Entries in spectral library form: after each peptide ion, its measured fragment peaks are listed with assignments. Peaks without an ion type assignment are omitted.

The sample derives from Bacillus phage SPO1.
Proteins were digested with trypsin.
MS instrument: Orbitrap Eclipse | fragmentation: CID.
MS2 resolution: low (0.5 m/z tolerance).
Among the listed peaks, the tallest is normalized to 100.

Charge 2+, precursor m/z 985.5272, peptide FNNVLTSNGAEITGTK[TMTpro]
447.06 6 a4
451.19 29 y1
475.01 9 b4
552.26 16 y2
571.00 6 b5-NH3
588.02 9 b5
591.15 7 y3-H2O
609.08 52 y3
689.05 14 b6
692.02 14 y4-H2O or y11 2+
710.25 100 y4
823.15 45 y5
824.35 6 y5 isotope
855.03 14 y14 2+
952.45 20 y6
1001.30 6 b10-NH3
1018.08 6 b10
1023.32 5 y7
1080.32 46 y8
1081.44 8 y8 isotope
1147.29 16 b11
1148.31 5 b11 isotope
1194.29 23 y9
1242.26 9 b12-H2O
1243.31 18 b12-NH3
1244.23 8 b12-NH3 isotope
1260.34 28 b12
1264.43 6 y10-NH3
1281.37 27 y10
1282.34 14 y10 isotope
1344.36 15 b13-NH3
1361.34 21 b13
1362.42 8 b13 isotope
1382.49 57 y11
1383.43 15 y11 isotope
1478.42 7 y12-NH3
1495.43 27 y12
1496.35 18 y12 isotope
1501.48 6 b15-H2O
1519.38 13 b15
1520.25 8 b15 isotope
Reliability: 0.99

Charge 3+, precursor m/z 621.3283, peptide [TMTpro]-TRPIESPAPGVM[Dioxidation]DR
353.61 8 y6 2+
389.06 6 y7 2+
451.11 21 b5 2+
494.62 8 b6 2+
609.01 9 y5
705.37 6 b11 2+
706.09 18 y6
786.79 13 b12 2+
844.36 100 b13 2+
874.39 14 y8
Reliability: 0.90